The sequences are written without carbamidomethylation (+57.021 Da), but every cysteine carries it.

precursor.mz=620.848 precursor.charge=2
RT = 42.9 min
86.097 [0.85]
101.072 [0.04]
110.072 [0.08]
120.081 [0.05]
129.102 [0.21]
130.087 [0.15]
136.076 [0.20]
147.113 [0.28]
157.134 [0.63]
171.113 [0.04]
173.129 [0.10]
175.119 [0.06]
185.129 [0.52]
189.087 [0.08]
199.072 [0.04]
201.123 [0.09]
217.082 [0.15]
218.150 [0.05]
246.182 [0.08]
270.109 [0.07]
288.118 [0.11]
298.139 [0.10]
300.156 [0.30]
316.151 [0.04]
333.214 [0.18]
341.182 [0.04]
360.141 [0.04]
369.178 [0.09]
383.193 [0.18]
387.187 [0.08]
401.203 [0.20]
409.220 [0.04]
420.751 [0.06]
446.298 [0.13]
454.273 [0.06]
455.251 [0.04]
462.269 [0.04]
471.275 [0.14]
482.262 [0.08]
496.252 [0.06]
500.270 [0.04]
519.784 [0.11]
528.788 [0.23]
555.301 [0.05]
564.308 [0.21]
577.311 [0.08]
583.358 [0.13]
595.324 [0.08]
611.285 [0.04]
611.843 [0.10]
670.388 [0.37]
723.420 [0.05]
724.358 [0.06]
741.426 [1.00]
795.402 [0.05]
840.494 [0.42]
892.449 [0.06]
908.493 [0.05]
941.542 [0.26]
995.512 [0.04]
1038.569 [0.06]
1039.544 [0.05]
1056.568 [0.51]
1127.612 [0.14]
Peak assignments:
741.43 → y7
86.10 → immonium L/I
157.13 → a2
185.13 → b2
1056.57 → y10
840.49 → y8
670.39 → y6
300.16 → b3
147.11 → y1
941.54 → y9
528.79 → y10 2+
564.31 → y11 2+
129.10 → y1-H2O
401.20 → b4
333.21 → y3
383.19 → b4-H2O
217.08 → int DT
130.09 → y1-NH3
471.28 → y9 2+
1127.61 → y11
583.36 → y5
446.30 → y4
519.78 → y10-H2O 2+
288.12 → int ADT
611.84 → parent-H2O 2+
298.14 → int DTV-H2O
173.13 → int TV-CO
201.12 → int TV
110.07 → immonium H
189.09 → int DT-CO
482.26 → b5-H2O
246.18 → y2
387.19 → int ADTV
270.11 → int ADT-H2O
420.75 → y8 2+
555.30 → y11-H2O 2+
723.42 → y7-H2O
795.40 → b8
1039.54 → y10-NH3
409.22 → int ASHL
316.15 → int DTV
995.51 → b10
171.11 → int VA
199.07 → int DT-H2O
462.27 → y9-H2O 2+
500.27 → b5
Best match: LADTVASHLSVK (confident, 99%)
Monoisotopic mass: 1239.6823 Da
Explained intensity: 88%
Residues whose order the peaks leave open: none

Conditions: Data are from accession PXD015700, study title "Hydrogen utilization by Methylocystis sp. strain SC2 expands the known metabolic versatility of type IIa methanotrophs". Origin (species): Methylocystis hydrogenophila. The sample: strain: SC2; material: cells. The protease used was trypsin. Spectra from Q Exactive.